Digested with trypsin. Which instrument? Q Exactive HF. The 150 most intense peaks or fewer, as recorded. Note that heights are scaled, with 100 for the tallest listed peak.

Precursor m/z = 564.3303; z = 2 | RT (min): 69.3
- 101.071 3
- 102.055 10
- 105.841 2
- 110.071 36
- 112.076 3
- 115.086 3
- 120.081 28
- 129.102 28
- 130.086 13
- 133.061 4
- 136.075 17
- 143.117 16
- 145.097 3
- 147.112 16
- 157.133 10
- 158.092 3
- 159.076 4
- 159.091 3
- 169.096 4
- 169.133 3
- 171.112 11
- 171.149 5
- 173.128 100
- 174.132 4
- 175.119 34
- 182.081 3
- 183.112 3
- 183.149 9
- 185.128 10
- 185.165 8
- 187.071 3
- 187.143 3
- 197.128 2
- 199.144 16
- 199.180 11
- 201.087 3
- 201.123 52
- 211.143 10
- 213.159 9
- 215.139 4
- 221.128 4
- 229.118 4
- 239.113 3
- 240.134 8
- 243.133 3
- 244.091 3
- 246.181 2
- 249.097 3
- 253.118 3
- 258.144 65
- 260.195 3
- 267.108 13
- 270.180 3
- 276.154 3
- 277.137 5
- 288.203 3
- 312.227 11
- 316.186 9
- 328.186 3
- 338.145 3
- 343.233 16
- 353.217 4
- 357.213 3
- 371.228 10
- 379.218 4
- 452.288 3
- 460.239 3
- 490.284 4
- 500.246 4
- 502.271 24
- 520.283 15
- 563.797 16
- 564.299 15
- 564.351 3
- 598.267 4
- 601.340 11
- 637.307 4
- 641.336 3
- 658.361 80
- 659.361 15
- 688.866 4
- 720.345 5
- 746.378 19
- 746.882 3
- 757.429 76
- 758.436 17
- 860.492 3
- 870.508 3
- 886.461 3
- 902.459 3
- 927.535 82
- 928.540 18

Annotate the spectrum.
143.117 [internal-GI-CO]; 158.092 [y1-NH3]; 171.112 [internal-GI]; 173.128 [a2]; 174.132 [a2 M+1]; 175.119 [y1]; 183.112 [b2-H2O]; 185.165 [internal-IV-CO]; 201.123 [b2]; 213.159 [internal-IV]; 240.134 [b3-H2O]; 258.144 [b3]; 270.180 [internal-VGI]; 343.233 [a4]; 353.217 [b4-H2O]; 371.228 [b4]; 379.218 [y8++]; 452.288 [b5-H2O]; 502.271 [y5]; 601.340 [y6]; 641.336 [y7-NH3]; 658.361 [y7]; 659.361 [y7 M+1]; 757.429 [y8]; 758.436 [y8 M+1]; 870.508 [y9]; 927.535 [y10]; 928.540 [y10 M+1]

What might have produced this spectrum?
TVGIVGVGNVGR
Conf.: near certain, 99%

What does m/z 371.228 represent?
Ion: b4. m/z: 371.228. Corresponds to the first 4 residues (TVGI), charge 1+.

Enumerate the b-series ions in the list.
b2, b3 and b4.

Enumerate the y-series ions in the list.
y1, y5, y6, y7, y8, y9 and y10.